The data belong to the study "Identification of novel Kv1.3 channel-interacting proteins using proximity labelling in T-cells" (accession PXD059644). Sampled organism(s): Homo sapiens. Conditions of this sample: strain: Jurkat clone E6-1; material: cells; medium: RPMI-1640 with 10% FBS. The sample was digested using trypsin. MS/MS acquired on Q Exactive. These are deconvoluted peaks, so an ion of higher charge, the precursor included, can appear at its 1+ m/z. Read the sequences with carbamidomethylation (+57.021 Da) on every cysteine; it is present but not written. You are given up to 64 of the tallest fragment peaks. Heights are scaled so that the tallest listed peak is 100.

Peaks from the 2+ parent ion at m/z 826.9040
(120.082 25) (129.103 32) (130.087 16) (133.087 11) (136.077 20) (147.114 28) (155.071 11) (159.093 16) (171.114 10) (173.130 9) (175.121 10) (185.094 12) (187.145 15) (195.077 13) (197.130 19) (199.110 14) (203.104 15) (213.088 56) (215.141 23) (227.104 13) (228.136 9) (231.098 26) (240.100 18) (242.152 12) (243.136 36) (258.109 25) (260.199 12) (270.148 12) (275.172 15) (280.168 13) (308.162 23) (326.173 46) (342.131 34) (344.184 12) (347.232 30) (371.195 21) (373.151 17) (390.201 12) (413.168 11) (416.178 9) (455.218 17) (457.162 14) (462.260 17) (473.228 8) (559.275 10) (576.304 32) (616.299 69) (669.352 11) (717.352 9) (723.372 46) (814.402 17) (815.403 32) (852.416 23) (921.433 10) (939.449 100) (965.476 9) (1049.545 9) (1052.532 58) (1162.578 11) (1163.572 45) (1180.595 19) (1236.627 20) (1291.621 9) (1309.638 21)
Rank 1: ETLEQLSEFNDSLK
Confidence in the match: near certain
Error: -0.4 ppm
Backbone bonds with an ion: 12 of 13
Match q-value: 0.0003
Taxon: Homo sapiens
Precursor neutral mass: 1651.793 Da
Order taken from the database: E1-T2
Fragment assignments: 147.114 [y1]; 260.199 [y2]; 347.232 [y3]; 462.260 [y4]; 576.304 [y5]; 723.372 [y6]; 852.416 [y7]; 939.449 [y8]; 1052.532 [y9]; 1180.595 [y10]; 1309.638 [y11]; 231.098 [b2]; 344.184 [b3]; 473.228 [b4]; 129.103 [y1-H2O]; 130.087 [y1-NH3]; 559.275 [y5-NH3]; 921.433 [y8-H2O]; 1162.578 [y10-H2O]; 1163.572 [y10-NH3]; 1291.621 [y11-H2O]; 213.088 [b2-H2O]; 326.173 [b3-H2O]; 455.218 [b4-H2O]; 203.104 [a2]; 187.145 [TL-CO internal]; 197.130 [TL-H2O internal]; 215.141 [TL internal]; 240.100 [EQ-H2O internal]; 242.152 [QL internal]; 243.136 [LE internal]; 258.109 [EQ internal]; 371.195 [LEQ internal]; 120.082 [imm(F)]